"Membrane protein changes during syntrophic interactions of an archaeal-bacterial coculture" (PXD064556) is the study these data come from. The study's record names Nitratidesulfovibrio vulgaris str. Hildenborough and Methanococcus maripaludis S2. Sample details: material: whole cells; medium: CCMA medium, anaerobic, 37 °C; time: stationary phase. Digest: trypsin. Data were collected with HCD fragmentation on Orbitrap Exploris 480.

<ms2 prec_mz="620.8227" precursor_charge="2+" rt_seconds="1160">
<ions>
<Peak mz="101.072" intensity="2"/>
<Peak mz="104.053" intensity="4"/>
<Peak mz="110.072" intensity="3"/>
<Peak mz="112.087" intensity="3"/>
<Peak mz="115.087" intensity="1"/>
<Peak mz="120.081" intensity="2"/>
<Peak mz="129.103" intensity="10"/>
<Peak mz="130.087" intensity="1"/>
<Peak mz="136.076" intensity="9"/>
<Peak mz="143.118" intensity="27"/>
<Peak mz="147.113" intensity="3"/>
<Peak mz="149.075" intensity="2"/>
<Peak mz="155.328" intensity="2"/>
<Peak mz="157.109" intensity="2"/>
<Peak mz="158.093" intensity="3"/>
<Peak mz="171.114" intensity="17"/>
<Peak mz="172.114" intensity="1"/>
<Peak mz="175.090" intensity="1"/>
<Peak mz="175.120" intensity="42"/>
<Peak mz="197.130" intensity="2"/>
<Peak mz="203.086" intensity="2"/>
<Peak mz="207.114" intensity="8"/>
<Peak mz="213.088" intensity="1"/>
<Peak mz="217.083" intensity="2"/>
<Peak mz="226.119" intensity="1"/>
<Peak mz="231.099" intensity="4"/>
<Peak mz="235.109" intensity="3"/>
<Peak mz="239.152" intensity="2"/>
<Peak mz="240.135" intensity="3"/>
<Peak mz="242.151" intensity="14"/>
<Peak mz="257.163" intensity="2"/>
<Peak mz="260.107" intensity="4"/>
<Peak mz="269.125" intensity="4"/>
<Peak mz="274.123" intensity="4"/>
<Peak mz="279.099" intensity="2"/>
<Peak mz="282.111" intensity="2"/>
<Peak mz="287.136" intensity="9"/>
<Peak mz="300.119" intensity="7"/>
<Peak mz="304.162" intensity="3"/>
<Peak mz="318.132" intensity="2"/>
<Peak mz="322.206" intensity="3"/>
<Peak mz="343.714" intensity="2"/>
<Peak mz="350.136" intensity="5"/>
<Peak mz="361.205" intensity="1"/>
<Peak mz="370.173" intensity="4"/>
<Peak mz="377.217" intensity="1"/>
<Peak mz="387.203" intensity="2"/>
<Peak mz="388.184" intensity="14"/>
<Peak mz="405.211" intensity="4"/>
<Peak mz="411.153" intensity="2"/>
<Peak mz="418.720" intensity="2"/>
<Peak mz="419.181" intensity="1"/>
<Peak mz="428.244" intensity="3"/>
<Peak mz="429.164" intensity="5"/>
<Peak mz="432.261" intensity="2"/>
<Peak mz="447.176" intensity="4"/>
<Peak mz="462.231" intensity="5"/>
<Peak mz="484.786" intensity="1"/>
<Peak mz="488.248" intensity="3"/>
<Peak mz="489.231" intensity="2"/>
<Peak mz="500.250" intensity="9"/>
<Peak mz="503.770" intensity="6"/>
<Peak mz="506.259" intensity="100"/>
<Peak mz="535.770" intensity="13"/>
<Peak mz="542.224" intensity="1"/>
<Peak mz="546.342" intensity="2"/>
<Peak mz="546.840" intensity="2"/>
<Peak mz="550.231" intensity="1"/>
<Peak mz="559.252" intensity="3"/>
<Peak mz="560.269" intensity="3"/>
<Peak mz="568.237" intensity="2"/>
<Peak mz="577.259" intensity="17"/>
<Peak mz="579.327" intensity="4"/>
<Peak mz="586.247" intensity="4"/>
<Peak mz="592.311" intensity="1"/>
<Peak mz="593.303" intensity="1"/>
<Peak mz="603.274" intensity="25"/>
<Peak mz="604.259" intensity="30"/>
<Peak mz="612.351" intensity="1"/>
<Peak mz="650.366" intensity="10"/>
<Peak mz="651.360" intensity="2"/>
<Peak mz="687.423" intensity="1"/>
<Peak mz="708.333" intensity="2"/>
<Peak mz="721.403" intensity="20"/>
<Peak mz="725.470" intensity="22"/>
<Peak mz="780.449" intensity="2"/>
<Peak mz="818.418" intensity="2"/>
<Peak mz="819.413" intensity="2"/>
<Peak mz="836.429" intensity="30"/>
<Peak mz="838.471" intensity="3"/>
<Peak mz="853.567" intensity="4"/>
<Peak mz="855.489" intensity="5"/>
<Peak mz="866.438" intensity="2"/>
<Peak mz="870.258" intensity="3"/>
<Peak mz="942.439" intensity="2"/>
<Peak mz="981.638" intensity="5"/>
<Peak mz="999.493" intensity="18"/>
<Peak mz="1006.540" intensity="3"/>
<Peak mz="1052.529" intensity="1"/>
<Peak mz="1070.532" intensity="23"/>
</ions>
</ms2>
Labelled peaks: 147.113 y1 | 432.261 y3 | 579.327 y4 | 650.366 y5 | 721.403 y6 | 361.205 y6^2+ | 836.429 y7 | 418.720 y7^2+ | 999.493 y8 | 500.250 y8^2+ | 1070.532 y9 | 535.770 y9^2+ | 592.311 y10^2+ | 171.114 b2 | 242.151 b3 | 405.211 b4 | 129.103 y1-18 | 130.087 y1-17 | 818.418 y7-18 | 1052.529 y9-18 | 387.203 b4-18 | 143.118 a2 | 377.217 a4 | 350.136 int(AYD) | 112.087 immonium R-17 | 120.081 immonium F | 136.076 immonium Y
Proposed sequence: GIAYDAAFREK (very high)
Modifications: none; Molecular formula: C56H85N15O17; Error: +4.9 ppm; Share of listed intensity explained: 35%; Backbone bonds with an ion: 9 of 10; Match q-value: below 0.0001; From protein: L-lactate dehydrogenase (ldh, P62051); Location: 199-209; Observed mass: 1239.631 Da; Residues the ladder does not order: R9-E10